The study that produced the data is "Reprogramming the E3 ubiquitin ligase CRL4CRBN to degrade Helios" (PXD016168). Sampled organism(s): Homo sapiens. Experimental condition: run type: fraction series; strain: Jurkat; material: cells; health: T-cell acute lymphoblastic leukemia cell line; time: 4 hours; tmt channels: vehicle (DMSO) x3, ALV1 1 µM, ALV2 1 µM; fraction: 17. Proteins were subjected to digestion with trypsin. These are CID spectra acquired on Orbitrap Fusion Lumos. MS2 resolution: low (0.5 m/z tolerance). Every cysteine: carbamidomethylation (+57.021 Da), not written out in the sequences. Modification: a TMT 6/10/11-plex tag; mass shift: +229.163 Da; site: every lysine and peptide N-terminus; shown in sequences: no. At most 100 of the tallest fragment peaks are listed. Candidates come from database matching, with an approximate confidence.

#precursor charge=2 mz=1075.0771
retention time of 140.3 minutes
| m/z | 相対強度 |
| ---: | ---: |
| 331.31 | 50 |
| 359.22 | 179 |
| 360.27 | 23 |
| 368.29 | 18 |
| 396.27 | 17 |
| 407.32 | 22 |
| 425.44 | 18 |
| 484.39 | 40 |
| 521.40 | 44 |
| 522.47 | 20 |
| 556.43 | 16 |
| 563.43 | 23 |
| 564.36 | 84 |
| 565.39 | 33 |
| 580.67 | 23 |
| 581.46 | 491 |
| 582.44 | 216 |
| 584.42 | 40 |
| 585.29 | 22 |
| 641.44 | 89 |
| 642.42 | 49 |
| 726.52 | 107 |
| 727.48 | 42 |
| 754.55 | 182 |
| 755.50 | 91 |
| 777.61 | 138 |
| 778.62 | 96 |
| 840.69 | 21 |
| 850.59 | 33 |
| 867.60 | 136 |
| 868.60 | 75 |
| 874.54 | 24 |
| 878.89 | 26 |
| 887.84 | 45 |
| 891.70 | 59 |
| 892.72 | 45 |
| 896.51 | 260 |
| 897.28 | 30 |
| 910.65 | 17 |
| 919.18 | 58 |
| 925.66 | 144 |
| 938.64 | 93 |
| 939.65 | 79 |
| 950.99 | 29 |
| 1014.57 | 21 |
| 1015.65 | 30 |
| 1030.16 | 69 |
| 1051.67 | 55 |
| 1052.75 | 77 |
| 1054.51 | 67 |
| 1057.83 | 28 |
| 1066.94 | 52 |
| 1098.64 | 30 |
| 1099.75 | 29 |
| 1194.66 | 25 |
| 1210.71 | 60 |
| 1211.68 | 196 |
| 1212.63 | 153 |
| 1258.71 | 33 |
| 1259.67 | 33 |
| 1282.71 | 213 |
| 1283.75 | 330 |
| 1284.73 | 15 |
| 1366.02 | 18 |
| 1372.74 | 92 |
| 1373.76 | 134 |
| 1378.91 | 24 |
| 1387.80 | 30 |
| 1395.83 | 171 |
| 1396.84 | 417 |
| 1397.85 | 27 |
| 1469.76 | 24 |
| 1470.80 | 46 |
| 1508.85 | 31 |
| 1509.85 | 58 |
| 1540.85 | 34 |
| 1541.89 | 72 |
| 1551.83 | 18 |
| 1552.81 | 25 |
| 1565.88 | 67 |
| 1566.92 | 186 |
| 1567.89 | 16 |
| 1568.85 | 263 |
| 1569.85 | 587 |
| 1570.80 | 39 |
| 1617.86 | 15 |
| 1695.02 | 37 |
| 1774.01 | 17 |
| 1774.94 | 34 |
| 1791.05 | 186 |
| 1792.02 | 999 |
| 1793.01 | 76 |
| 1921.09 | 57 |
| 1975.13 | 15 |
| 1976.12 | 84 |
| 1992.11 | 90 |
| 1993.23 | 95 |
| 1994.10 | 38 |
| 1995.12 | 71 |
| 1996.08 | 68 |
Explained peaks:
  331.31 a1+
  359.22 b1+
  360.27 b1+ M+1
  484.39 y4+
  556.43 a3+
  563.43 y5-H2O+
  564.36 y5-NH3+
  565.39 y5-NH3+ M+1
  581.46 y5+
  582.44 y5+ M+1
  584.42 b3+
  641.44 b4+
  642.42 b4+ M+1
  726.52 a5+
  754.55 b5+
  755.50 b5+ M+1
  777.61 y7+
  850.59 b6-NH3+
  867.60 b6+
  868.60 b6+ M+1
  874.54 y8-NH3+
  891.70 y8+
  910.65 a7+
  938.64 b7+
  1051.67 y9+
  1098.64 b8+
  1194.66 y10-NH3+
  1211.68 y10+
  1212.63 y10+ M+1
  1258.71 b9+
  1282.71 y11+
  1372.74 b10+
  1395.83 y12+
  1469.76 b11+
  1508.85 y13+
  1540.85 a12+
  1551.83 b12-NH3+
  1565.88 y14+
  1568.85 b12+
  1774.01 y16-NH3+
  1791.05 y16+
  1975.13 b16+
Peptide call: EPQGIIACCNPVPPLVR [firm, 99%]
Modified residues: only the fixed ones
Theoretical neutral mass: 2148.1387 Da
Precursor mass error: +0.5 ppm
Explained intensity: 43%
Backbone bonds with an ion: 13 of 16
Measured neutral mass: 2148.140 Da
Stretches of unproven order: P2-Q3, P14-V16